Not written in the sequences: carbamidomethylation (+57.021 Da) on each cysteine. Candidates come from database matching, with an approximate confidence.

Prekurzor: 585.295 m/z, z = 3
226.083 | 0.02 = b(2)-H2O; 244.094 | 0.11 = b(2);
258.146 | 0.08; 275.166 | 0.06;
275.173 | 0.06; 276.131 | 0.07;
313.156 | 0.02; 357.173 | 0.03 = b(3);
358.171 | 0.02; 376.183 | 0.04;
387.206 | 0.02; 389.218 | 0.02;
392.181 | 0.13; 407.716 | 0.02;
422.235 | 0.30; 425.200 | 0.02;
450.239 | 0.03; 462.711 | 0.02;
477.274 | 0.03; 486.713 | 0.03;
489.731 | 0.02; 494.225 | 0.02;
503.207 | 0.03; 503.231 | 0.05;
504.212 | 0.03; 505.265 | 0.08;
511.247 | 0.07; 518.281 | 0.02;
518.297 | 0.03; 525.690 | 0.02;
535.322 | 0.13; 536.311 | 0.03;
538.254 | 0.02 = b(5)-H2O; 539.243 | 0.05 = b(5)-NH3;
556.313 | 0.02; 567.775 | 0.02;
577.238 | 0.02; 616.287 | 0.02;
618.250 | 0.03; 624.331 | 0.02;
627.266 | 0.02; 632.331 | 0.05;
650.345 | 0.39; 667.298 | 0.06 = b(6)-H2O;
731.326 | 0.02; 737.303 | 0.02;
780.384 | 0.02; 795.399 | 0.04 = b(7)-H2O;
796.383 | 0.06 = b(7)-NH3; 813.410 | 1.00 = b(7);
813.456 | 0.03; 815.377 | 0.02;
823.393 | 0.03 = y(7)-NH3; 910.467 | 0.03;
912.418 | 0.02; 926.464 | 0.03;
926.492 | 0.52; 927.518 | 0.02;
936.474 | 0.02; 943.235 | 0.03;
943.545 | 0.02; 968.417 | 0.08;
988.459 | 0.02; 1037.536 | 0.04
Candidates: {"QDLAQEKTQATEVHR": "30%", "none of these": "70%"}
Precursor neutral mass: 1752.863 Da

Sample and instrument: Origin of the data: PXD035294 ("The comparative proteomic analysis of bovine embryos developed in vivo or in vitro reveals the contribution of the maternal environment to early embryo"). Species sampled: Bos taurus. The study compares the proteome of bovine embryos developed in vivo (recovered from superovulated, inseminated donors) with embryos produced in vitro, to assess the maternal contribution to early development. Pools of 4 grade-1 embryos at five stages (4-6 cell, 8-12 cell, morula, compact morula, blastocyst) were analysed by label-free quantitative nanoLC-MS/MS, with 3-4 pools per origin and stage. Sample conditions: material: pool of 4 embryos; time: blastocyst. Digestion enzyme: trypsin. What were the spectra measured on? timsTOF.